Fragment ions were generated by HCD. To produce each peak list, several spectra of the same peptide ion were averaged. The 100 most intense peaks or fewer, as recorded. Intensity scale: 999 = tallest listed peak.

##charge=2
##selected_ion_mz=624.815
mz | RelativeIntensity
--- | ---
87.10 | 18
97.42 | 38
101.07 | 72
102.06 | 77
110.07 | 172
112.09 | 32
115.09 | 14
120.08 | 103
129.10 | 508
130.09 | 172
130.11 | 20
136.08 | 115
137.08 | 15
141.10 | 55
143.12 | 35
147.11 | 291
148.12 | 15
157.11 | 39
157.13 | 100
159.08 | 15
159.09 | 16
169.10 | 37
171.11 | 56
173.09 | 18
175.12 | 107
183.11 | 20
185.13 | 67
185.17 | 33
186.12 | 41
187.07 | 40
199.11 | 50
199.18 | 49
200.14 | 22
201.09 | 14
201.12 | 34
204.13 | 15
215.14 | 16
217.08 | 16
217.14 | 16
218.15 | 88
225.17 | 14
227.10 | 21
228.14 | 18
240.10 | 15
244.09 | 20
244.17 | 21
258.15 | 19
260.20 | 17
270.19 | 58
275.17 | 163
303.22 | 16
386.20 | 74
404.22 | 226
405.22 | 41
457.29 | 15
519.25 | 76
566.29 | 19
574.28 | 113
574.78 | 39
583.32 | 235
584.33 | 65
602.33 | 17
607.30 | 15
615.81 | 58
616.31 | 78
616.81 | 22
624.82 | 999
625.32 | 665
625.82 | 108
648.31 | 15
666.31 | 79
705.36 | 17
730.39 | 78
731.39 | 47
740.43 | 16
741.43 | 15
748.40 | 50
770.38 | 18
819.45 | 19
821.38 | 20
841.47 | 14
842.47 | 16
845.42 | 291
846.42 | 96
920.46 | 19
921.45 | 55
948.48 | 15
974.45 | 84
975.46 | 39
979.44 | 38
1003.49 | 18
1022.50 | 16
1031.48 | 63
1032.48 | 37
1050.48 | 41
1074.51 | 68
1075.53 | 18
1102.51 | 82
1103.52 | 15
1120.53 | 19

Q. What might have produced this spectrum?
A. RLPTDFN[+0.9840]EGAK
Est. probability: 0.99

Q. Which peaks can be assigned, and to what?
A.
102.06 → immonium E
112.09 → immonium R-NH3
120.08 → immonium F
129.10 → y(1)-H2O
130.09 → y(1)-NH3
130.11 → y(1)-H2O 13C
147.11 → y(1)
148.12 → y(1) 13C
159.08 → int EG-CO
171.11 → int PT-CO
187.07 → int EG
199.11 → int PT
200.14 → y(2)-H2O
201.12 → y(2)-NH3
217.08 → int TD
218.15 → y(2)
258.15 → y(3)-NH3
270.19 → b(2)
275.17 → y(3)
386.20 → y(4)-H2O
404.22 → y(4)
405.22 → y(4) 13C
519.25 → y(5)
566.29 → b(5)-NH3
583.32 → b(5)
584.33 → b(5) 13C
615.81 → precursor-H2O(2+)
616.31 → precursor-NH3(2+)
616.81 → precursor-NH3(2+) 13C
624.82 → precursor(2+)
625.32 → precursor(2+) 13C
625.82 → precursor(2+) 13C2
666.31 → y(6)
730.39 → b(6)
731.39 → b(6) 13C
845.42 → b(7)
846.42 → b(7) 13C
974.45 → b(8)
975.46 → b(8) 13C
979.44 → y(9)
1003.49 → a(9)
1031.48 → b(9)
1032.48 → b(9) 13C
1074.51 → y(10)-H2O
1075.53 → y(10)-H2O 13C
1102.51 → b(10)
1103.52 → b(10) 13C

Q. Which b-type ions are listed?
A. b2, b5, b6, b7, b8, b9 and b10.

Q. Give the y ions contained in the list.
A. y1, y2, y3, y4, y5, y6 and y9.

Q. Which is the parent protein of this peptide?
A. Ferrichrome outer membrane transporter/phage receptor (fhuA, P06971), residues 294 to 304.

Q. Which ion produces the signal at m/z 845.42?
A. m/z 845.42 is assigned as b(7), that is, the first 7 residues (RLPTDFN), charge 1+.